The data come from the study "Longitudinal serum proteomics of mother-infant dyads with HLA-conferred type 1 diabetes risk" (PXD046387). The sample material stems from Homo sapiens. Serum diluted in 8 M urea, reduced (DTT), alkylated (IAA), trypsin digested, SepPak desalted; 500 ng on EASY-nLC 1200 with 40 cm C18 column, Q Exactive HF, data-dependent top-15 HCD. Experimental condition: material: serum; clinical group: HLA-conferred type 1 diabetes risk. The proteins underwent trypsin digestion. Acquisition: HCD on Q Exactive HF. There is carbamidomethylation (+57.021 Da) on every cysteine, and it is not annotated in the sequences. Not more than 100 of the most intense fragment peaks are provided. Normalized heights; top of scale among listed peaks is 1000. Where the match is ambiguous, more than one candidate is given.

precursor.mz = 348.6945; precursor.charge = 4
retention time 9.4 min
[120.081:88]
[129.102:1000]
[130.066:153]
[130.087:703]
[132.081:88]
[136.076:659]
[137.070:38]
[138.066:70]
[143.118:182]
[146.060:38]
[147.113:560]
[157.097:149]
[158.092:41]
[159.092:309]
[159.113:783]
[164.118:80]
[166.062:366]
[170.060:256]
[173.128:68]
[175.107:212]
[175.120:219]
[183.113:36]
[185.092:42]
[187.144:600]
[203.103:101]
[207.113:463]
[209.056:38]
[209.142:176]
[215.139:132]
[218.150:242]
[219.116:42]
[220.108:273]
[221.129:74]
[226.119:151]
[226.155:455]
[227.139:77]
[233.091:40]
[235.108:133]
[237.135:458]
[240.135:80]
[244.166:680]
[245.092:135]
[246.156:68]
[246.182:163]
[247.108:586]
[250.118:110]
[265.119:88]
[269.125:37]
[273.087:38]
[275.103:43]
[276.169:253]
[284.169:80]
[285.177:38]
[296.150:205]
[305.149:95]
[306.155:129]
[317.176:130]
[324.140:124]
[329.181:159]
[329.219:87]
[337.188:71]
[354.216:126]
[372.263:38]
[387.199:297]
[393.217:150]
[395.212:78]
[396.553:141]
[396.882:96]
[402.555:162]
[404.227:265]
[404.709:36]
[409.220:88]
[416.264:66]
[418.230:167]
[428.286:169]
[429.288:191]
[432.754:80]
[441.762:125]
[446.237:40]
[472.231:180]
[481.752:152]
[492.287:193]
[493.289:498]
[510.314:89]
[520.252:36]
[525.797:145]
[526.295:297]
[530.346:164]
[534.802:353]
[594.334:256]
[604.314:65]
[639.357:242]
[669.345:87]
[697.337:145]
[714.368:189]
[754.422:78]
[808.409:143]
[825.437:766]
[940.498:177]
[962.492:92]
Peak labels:
129.102: y1-H2O
130.087: y1-NH3
147.113: y1
159.092: W immonium
159.113: a2
226.155: y2-H2O
227.139: y2-NH3
244.166: y2
306.155: b3-H2O
354.216: int. PQK
372.263: y3
402.555: y9^3
432.754: y7-H2O^2
441.762: y7^2
472.231: int. WER
510.314: int. RPQK
525.797: y8-H2O^2
534.802: y8^2
Best match: SVHWERPQKPK, probability 99%
Chemical formula: C63H98N20O16 | Monoisotopic mass: 1390.7470 Da | Precursor error: +1.4 ppm | Explained intensity: 30% | Bond coverage: 6 of 10 | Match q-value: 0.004 | Species: Homo sapiens | Cleavage: one end was not made by the enzyme